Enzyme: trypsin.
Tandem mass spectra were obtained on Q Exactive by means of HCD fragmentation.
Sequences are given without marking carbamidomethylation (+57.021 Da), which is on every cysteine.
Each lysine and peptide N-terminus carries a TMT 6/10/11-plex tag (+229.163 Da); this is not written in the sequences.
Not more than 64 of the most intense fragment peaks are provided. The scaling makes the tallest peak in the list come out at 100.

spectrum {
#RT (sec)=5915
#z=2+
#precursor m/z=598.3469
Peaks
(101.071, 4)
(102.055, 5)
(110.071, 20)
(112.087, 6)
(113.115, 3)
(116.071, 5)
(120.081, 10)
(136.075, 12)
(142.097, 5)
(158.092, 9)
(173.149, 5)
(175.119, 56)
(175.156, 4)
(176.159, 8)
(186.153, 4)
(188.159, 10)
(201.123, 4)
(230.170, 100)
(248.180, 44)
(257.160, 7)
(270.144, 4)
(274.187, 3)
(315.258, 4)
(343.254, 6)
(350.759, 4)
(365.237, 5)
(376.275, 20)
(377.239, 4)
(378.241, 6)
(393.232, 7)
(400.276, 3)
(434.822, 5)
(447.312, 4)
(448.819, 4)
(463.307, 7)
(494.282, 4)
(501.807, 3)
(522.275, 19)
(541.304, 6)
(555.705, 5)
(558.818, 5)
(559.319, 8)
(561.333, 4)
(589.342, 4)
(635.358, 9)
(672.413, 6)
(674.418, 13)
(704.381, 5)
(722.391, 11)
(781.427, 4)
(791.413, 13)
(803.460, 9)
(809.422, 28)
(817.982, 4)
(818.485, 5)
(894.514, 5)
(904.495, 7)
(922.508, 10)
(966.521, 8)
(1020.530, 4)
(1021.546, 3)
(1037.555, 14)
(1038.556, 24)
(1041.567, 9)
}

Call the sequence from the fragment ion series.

The precursor, m/z 598.3469 with charge state 2+, has neutral mass 1194.679 Da.

y ladder as read from the C-terminus, with water plus a proton (19.018) as the base:
y1 175.119: +156.101 = R
y2 274.187: +99.068 = V
y? 561.333: +287.146 = a gap, perhaps M + R, or T + W
y? 674.418: +113.085 = L/I
y? 803.460: +129.042 = E
MH+ - last y ion: 392.23 = Y with the terminal +229.16

b series, read from the N-terminus, starting from a proton (1.007):
b1 393.232: +392.225 = Y with the terminal +229.16
b2 522.275: +129.043 = E
b3 635.358: +113.083 = L/I
b4 722.391: +87.033 = S
b5 809.422: +87.031 = S
b6 922.508: +113.086 = L/I
From the last b ion up to MH+ less water: 255.17 = a gap, perhaps R + V

The matching sequence is YEISSLVR, which has a calculated mass of 1194.681 Da. The steps do not tell L from I, so the letters chosen there are not shown by the ladders.

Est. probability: 99%
Identified fragments:
175.119 y1
274.187 y2
561.333 y5
674.418 y6
803.460 y7
393.232 b1
522.275 b2
635.358 b3
722.391 b4
809.422 b5
922.508 b6
158.092 y1-NH3
257.160 y2-NH3
704.381 b4-H2O
791.413 b5-H2O
904.495 b6-H2O
365.237 a1
494.282 a2
781.427 a5
894.514 a6
589.342 parent-H2O++
102.055 E immonium
112.087 R-NH3 immonium
136.075 Y immonium
230.170 intact tag